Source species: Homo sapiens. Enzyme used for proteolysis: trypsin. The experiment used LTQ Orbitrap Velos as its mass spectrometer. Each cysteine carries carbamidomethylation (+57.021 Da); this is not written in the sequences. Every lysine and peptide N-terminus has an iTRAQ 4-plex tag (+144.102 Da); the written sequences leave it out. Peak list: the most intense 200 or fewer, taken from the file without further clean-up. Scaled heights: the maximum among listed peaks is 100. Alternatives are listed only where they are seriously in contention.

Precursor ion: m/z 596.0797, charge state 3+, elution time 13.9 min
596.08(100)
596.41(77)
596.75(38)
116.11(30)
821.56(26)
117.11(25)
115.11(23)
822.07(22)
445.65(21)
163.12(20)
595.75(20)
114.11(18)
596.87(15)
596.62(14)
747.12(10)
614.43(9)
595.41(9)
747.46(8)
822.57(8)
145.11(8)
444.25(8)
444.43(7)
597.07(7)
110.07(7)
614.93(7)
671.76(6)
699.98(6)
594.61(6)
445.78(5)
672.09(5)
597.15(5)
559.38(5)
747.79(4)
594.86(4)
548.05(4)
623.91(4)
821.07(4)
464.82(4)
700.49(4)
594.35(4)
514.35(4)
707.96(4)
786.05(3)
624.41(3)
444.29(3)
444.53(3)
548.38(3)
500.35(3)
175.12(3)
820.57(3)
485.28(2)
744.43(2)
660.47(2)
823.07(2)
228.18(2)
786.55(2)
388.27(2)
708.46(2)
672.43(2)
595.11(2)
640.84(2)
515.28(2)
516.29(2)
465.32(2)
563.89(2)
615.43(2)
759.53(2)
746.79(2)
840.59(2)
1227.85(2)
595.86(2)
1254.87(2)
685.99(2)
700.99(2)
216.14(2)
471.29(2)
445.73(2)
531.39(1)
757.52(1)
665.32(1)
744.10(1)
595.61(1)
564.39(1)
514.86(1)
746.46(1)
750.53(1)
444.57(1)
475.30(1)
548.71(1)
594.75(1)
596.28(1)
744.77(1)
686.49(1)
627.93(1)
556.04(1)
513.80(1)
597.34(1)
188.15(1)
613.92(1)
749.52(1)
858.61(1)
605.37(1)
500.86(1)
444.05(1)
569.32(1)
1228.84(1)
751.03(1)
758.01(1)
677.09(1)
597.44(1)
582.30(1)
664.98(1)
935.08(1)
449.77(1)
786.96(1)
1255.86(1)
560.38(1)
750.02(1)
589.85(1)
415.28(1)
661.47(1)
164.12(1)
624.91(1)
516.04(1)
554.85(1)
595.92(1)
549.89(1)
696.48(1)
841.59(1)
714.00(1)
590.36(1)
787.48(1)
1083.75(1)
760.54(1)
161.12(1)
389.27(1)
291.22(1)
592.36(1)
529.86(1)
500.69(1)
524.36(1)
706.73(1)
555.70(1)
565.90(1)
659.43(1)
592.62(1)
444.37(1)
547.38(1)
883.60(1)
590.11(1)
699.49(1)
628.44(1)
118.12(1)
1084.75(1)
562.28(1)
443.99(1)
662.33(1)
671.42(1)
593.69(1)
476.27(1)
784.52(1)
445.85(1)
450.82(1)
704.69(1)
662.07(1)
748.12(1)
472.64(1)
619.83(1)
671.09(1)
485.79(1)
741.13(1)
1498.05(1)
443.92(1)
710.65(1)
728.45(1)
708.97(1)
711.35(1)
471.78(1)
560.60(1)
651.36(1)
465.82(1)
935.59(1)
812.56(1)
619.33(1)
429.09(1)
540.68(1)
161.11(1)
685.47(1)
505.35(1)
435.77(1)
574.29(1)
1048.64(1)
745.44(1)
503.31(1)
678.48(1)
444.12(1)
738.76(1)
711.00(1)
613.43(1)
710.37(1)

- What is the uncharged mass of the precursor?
  Neutral mass: 1785.217 Da; formula: (m/z − 1.00728) × 3.

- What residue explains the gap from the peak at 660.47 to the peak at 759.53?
  With a residue mass of 99.07, valine (V) matches the gap of 99.06.

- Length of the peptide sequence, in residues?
  It contains 10 residues.

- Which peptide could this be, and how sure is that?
  1. AAKPKVVKPK, almost certain

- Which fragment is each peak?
  596.08 precursor^3+ | 596.41 precursor^3+ iso1 | 596.75 precursor^3+ iso2 | 116.11 reporter | 117.11 reporter | 115.11 reporter | 114.11 reporter | 614.43 y7^2+ | 145.11 intact tag | 614.93 y7^2+ iso1 | 699.98 b8^2+ | 559.38 b3 | 464.82 b5^2+ | 700.49 b8^2+ iso1 | 514.35 b6^2+ | 786.05 y9^2+ | 660.47 y3 | 786.55 y9^2+ iso1 | 388.27 y2 | 465.32 b5^2+ iso1 | 563.89 b7^2+ | 615.43 y7^2+ iso2 | 759.53 y4 | 1227.85 y7 | 700.99 b8^2+ iso2 | 216.14 b1 | 531.39 a3 | 564.39 b7^2+ iso1 | 514.86 b6^2+ iso1 | 750.53 y8^2+ | 188.15 a1 | 858.61 y5 | 751.03 y8^2+ iso1 | 560.38 b3 iso1 | 661.47 y3 iso1 | 760.54 y4 iso1 | 389.27 y2 iso1 | 291.22 y1 | 500.69 y8^3+ | 565.90 y6^2+ | 118.12 reporter iso1 | 505.35 b6-H2O^2+